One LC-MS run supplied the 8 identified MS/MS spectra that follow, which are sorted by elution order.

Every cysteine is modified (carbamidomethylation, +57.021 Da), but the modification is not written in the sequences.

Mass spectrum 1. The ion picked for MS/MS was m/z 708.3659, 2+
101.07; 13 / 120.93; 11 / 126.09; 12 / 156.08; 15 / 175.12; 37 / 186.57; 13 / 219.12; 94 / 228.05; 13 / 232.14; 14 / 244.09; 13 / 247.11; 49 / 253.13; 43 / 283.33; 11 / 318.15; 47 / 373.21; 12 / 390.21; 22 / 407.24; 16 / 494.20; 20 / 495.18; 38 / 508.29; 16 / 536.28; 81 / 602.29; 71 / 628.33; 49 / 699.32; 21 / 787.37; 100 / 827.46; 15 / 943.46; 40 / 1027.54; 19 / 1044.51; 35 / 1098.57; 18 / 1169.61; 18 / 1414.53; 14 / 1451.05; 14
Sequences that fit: {"M(ox)VAAAEAKPGTPEK": "90%"}
PTMs: oxidation on M1
Monoisotopic mass: 1414.7126 Da
Species: Myxococcus xanthus
Annotated peaks: 219.12 a2, 247.11 b2, 318.15 b3, 373.21 y3, 628.33 y6, 827.46 y8, 1027.54 y10, 1098.57 y11, 1169.61 y12
Another precursor seems to contribute: QDQTGVGQPDASGR (2+), giving 175.12 y1, 232.14 y2, 244.09 b2, 390.21 y4, 602.29 y6, 787.37 y8, 943.46 y10, 1044.51 y11

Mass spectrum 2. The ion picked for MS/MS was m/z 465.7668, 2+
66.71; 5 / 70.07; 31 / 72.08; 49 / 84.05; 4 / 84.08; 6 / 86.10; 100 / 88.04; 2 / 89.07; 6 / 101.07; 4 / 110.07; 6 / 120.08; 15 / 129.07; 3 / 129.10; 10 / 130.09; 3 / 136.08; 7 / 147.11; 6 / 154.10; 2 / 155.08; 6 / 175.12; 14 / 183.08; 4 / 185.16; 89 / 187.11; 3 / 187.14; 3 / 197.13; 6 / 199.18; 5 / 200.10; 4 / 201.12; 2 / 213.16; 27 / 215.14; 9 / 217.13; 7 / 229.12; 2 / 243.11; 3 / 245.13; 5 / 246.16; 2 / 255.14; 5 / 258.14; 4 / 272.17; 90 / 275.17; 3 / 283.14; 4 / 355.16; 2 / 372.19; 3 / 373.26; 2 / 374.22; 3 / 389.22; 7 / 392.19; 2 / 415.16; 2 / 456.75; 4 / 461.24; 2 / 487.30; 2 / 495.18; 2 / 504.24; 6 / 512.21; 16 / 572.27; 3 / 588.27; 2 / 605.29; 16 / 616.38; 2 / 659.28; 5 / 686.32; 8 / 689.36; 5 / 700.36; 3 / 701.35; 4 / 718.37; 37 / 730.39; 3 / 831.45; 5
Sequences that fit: {"VILTDNQK": "99%"}
PTMs: none
Monoisotopic mass: 929.5182 Da
Species: Myxococcus xanthus
Annotated peaks: 72.08 imm. V, 84.05 imm. Q-NH3, 84.08 imm. K-NH3, 86.10 imm. L/I, 88.04 imm. D, 101.07 imm. Q, 129.10 y1-H2O, 130.09 y1-NH3, 147.11 y1, 185.16 a2, 187.14 int LT-CO, 197.13 int LT-H2O, 213.16 b2, 215.14 int LT, 243.11 int NQ, 258.14 y2-NH3, 275.17 y2, 372.19 y3-NH3, 389.22 y3, 504.24 y4, 588.27 y5-NH3, 605.29 y5, 700.36 y6-H2O, 701.35 y6-NH3, 718.37 y6, 831.45 y7

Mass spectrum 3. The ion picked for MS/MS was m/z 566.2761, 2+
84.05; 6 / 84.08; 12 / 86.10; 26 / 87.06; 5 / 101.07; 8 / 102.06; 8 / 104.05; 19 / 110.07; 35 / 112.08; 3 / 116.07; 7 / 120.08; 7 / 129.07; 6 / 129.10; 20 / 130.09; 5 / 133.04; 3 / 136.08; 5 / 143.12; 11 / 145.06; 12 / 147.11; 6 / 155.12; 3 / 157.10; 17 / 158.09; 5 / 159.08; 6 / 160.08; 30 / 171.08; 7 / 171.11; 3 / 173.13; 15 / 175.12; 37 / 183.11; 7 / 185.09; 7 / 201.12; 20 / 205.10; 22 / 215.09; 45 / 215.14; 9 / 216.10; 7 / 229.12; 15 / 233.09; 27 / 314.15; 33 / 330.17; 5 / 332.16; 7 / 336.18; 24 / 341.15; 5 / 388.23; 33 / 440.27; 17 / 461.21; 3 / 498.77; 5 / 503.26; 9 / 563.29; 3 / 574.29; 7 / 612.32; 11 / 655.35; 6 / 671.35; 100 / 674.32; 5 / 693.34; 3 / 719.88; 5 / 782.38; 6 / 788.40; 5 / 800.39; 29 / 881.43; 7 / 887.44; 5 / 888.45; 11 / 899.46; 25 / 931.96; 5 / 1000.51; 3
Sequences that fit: {"MTVEPADGGVR": "99%"}
PTMs: none
Monoisotopic mass: 1130.5390 Da
Species: Myxococcus xanthus
Annotated peaks: 84.05 imm. E-H2O, 102.06 imm. E, 104.05 imm. M, 129.10 int GV-CO, 157.10 int GV, 158.09 y1-NH3, 173.13 int TV-CO, 175.12 y1, 183.11 int TV-H2O, 201.12 int TV, 205.10 a2, 215.09 b2-H2O, 229.12 int VE, 233.09 b2, 314.15 b3-H2O, 330.17 int TVE, 332.16 b3, 336.18 y7²⁺, 341.15 int PADG, 388.23 y4, 461.21 b4, 503.26 y5, 574.29 y6, 671.35 y7, 782.38 y8-H2O, 800.39 y8, 899.46 y9, 1000.51 y10

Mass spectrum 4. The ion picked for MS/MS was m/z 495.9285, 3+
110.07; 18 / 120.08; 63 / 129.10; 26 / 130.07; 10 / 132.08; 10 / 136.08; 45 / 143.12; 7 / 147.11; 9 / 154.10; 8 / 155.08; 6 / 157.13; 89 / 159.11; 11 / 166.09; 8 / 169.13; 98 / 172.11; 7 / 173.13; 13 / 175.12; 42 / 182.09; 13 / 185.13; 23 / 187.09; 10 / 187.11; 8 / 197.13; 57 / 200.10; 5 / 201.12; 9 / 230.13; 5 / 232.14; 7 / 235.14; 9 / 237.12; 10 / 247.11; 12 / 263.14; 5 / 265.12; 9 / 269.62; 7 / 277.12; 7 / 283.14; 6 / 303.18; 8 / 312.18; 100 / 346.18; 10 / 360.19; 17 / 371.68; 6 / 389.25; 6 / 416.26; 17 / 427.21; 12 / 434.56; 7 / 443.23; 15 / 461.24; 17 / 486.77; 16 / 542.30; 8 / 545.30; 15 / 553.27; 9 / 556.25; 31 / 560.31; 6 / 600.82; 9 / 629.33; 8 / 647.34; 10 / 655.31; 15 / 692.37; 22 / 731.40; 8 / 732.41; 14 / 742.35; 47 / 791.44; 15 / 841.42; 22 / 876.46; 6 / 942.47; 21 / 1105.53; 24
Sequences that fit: {"ALPVYTVSVEDHR": "99%"}
PTMs: none
Monoisotopic mass: 1484.7623 Da
Species: Myxococcus xanthus
Annotated peaks: 110.07 imm. H, 136.08 imm. Y, 157.13 a2, 159.11 int VS-CO, 169.13 int PV-CO, 173.13 int TV-CO, 175.12 y1, 185.13 b2, 187.11 int VS, 197.13 int PV, 201.12 int TV, 235.14 int VY-CO, 237.12 int YT-CO, 247.11 int YT-H2O, 263.14 int VY, 265.12 int YT, 269.62 y4-H2O²⁺, 312.18 y2, 360.19 int PVY, 371.68 y6²⁺, 427.21 y3, 434.56 y11³⁺, 461.24 int PVYT, 553.27 y9²⁺, 556.25 y4, 560.31 int PVYTV, 647.34 int PVYTVS, 655.31 y5, 742.35 y6, 841.42 y7, 942.47 y8, 1105.53 y9

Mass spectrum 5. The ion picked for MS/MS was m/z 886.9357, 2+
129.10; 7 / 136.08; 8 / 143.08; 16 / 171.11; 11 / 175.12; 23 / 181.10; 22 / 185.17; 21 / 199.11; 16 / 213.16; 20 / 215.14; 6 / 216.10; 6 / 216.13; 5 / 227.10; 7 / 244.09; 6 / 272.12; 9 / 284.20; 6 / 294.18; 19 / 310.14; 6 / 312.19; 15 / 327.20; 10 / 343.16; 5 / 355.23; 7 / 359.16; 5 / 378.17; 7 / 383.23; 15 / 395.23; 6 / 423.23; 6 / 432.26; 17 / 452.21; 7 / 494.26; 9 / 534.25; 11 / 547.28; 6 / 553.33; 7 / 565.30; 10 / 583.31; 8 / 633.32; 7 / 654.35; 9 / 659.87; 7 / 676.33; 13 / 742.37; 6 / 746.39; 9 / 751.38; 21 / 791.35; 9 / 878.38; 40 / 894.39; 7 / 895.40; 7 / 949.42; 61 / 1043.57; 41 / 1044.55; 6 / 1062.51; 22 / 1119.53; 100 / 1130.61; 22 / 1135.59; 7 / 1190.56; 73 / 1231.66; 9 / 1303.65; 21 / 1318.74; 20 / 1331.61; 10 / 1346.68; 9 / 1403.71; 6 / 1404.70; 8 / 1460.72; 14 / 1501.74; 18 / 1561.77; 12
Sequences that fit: {"AAEPTLAGLASDEDSAVR": "99%"}
PTMs: none
Monoisotopic mass: 1771.8588 Da
Species: Myxococcus xanthus
Annotated peaks: 143.08 b2, 171.11 int GL, 175.12 y1, 181.10 int PT-H2O, 199.11 int PT, 215.14 int TL, 227.10 int EP, 272.12 b3, 294.18 int PTL-H2O, 312.19 int PTL, 355.23 int LAGL, 383.23 int PTLA, 432.26 y4, 452.21 b5-H2O, 547.28 y5, 553.33 int PTLAGL, 565.30 b6-H2O, 583.31 b6, 654.35 b7, 676.33 y6, 742.37 y15-H2O²⁺, 751.38 y15²⁺, 791.35 y7, 878.38 y8, 949.42 y9, 1062.51 y10, 1119.53 y11, 1190.56 y12, 1303.65 y13, 1404.70 y14, 1501.74 y15

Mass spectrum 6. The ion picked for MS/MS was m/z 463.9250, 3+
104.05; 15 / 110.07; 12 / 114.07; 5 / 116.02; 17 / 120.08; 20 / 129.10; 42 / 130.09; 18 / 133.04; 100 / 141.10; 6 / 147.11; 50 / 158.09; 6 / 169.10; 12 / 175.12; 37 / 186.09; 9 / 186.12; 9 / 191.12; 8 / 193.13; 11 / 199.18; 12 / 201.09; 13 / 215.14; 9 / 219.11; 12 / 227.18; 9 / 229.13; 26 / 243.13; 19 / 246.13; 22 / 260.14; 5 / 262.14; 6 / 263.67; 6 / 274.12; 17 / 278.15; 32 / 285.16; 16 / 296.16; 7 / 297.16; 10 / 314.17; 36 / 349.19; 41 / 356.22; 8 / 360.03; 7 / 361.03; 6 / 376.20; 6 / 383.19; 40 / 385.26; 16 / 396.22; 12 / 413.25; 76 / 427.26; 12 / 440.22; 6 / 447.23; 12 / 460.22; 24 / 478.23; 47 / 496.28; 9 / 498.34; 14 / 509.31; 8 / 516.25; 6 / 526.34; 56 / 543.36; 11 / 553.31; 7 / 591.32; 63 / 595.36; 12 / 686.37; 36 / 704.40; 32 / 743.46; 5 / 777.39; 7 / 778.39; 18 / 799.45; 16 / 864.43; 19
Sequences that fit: {"KGQVLCIIEAMK": "99%"}
PTMs: only the fixed ones
Monoisotopic mass: 1388.7520 Da
Annotated peaks: 104.05 imm. M, 129.10 y1-H2O, 130.09 y1-NH3, 133.04 imm. C(cam), 147.11 y1, 158.09 int GQ-CO, 169.10 b2-NH3, 186.09 int GQ, 186.12 b2, 199.18 int II-CO, 201.09 int EA, 215.14 int IE-CO, 227.18 int II, 243.13 int IE, 246.13 int LC-CO, 260.14 y2-H2O, 263.67 b5²⁺, 274.12 int LC, 278.15 y2, 285.16 int GQV, 296.16 y5²⁺, 297.16 b3-NH3, 314.17 int IEA, 349.19 y3, 356.22 int IIE, 385.26 a4, 396.22 b4-NH3, 413.25 b4, 427.26 int IIEA, 460.22 y4-H2O, 478.23 y4, 498.34 a5, 509.31 b5-NH3, 516.25 int CIIE, 526.34 b5, 591.32 y5, 686.37 b6, 704.40 y6, 799.45 b7, 864.43 y7

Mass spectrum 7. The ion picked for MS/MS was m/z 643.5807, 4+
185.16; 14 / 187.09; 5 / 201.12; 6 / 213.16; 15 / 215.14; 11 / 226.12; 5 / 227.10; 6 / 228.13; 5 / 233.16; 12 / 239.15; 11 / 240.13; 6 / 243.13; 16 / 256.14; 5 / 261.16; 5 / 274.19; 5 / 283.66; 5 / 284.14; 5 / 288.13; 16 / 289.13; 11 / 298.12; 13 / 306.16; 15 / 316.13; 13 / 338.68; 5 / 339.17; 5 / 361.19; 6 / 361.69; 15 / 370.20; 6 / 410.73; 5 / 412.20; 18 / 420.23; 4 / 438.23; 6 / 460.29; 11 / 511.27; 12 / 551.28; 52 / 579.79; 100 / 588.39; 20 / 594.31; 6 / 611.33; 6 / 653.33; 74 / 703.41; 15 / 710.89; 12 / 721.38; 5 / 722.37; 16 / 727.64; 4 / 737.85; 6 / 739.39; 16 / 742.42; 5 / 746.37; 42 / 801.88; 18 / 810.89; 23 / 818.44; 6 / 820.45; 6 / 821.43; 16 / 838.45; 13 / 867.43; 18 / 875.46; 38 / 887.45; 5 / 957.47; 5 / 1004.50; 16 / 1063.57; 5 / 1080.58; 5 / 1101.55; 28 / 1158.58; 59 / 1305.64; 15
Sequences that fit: {"QKAPWQVLEWFGPEGDDKSVVR": "99%"}
PTMs: none
Monoisotopic mass: 2570.2918 Da
Species: Myxococcus xanthus
Annotated peaks: 185.16 int VL-CO, 213.16 int VL, 215.14 int LE-CO, 227.10 int PE, 228.13 int QV, 239.15 b2-H2O, 240.13 b2-NH3, 243.13 int LE, 256.14 int PW-CO, 274.19 y2, 284.14 int PW, 288.13 int EW-CO, 298.12 int EW-H2O, 316.13 int EW, 361.19 b6-H2O²⁺, 361.69 b6-NH3²⁺, 370.20 b6²⁺, 410.73 b7-H2O²⁺, 412.20 int PWQ, 438.23 y8²⁺, 460.29 y4, 511.27 int PWQV, 551.28 y10²⁺, 579.79 y11²⁺, 588.39 y5, 594.31 b5-NH3, 611.33 b5, 653.33 y12²⁺, 703.41 y6, 721.38 b6-H2O, 722.37 b6-NH3, 737.85 y13-NH3²⁺, 739.39 b6, 746.37 y13²⁺, 801.88 y14-H2O²⁺, 810.89 y14²⁺, 818.44 y7, 820.45 b7-H2O, 821.43 b7-NH3, 838.45 b7, 867.43 y15²⁺, 875.46 y8, 1004.50 y9, 1080.58 b9, 1101.55 y10, 1158.58 y11, 1305.64 y12

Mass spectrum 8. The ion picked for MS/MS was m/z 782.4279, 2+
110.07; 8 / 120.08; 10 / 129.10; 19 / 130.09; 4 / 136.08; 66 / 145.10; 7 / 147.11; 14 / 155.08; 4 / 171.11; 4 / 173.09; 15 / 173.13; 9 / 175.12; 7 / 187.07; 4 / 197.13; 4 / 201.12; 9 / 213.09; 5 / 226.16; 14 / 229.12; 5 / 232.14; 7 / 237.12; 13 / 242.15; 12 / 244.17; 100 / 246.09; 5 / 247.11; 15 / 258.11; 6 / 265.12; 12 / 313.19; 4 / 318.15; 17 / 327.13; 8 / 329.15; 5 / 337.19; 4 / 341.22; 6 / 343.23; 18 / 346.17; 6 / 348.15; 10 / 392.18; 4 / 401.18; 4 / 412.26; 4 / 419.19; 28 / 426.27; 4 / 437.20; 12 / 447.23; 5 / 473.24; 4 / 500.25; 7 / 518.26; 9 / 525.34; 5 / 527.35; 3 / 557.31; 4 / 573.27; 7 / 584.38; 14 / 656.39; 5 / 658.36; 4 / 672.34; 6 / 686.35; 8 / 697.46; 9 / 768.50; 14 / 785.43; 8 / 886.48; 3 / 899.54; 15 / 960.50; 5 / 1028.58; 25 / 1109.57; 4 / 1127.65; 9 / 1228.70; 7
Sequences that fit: {"ATYTVEMALGALVPK": "99%"}
PTMs: none
Monoisotopic mass: 1562.8378 Da
Species: Myxococcus xanthus
Annotated peaks: 129.10 y1-H2O, 130.09 y1-NH3, 136.08 imm. Y, 145.10 a2, 147.11 y1, 155.08 b2-H2O, 171.11 int LG, 173.09 b2, 173.13 int TV-CO, 197.13 int VP, 201.12 int TV, 226.16 y2-H2O, 229.12 int VE, 237.12 int TY-CO, 242.15 int ALG, 244.17 y2, 247.11 int TY-H2O, 265.12 int TY, 313.19 int ALGA, 318.15 b3-H2O, 341.22 int GALV, 343.23 y3, 419.19 b4-H2O, 437.20 b4, 518.26 b5-H2O, 527.35 y5, 584.38 y6, 697.46 y7, 768.50 y8, 899.54 y9, 1028.58 y10, 1127.65 y11, 1228.70 y12

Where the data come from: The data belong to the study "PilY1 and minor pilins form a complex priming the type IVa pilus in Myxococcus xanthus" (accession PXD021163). Derived from Myxococcus xanthus DK 1622. The study asks how PilY1 and four minor pilins contribute to type IVa pilus extension in Myxococcus xanthus. Label-free proteomics was used on whole-cell extracts of cells grown on CTT agar and on pull-downs of tagged PilY1.3 or PilW3 against tagged GFP controls, to find interaction partners within the pilus machine. Digestion was done with trypsin. Recorded on Q Exactive.